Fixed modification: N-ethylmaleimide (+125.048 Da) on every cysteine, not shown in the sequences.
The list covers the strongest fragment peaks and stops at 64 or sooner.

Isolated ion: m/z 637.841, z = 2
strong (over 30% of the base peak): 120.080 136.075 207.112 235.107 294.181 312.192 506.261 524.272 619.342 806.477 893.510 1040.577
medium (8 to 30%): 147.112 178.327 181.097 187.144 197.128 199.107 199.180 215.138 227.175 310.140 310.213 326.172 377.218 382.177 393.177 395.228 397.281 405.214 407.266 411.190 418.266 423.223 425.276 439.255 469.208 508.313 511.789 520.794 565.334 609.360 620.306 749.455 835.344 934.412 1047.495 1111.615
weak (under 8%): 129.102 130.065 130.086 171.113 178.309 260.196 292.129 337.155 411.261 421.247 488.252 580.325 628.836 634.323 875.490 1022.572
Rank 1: YAFSGIAFSAIK - 99%
PTMs: none | Monoisotopic mass: 1273.6707 Da | Intensity explained: 56% | Bond coverage: 9 of 11 | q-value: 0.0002 | Residues whose order the peaks leave open: I6-A7, S9-A10
Fragment matches: 120.080: immonium F, 129.102: y(1)-H2O, 130.086: y(1)-NH3, 136.075: immonium Y, 147.112: y(1), 171.113: internal GI, 207.112: a(2), 235.107: b(2), 260.196: y(2), 292.129: internal FSG, 382.177: b(3), 395.228: y(8)-NH3 2+, 405.214: internal FSGI, 418.266: y(4), 469.208: b(4), 511.789: y(10)-H2O 2+, 520.794: y(10) 2+, 565.334: y(5), 619.342: y(6)-NH3, 628.836: prec-H2O 2+, 749.455: y(7), 806.477: y(8), 875.490: y(9)-H2O, 893.510: y(9), 1022.572: y(10)-H2O, 1040.577: y(10), 1111.615: y(11)

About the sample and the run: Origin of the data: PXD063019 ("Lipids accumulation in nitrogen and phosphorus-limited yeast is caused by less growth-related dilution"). The study's record names Yarrowia lipolytica and Rhodotorula toruloides. Experimental condition: strain: IFO0880; material: cells; method: label-free data-dependent acquisition, Orbitrap Fusion Lumos. Proteins were digested with trypsin. The method of fragmentation was HCD.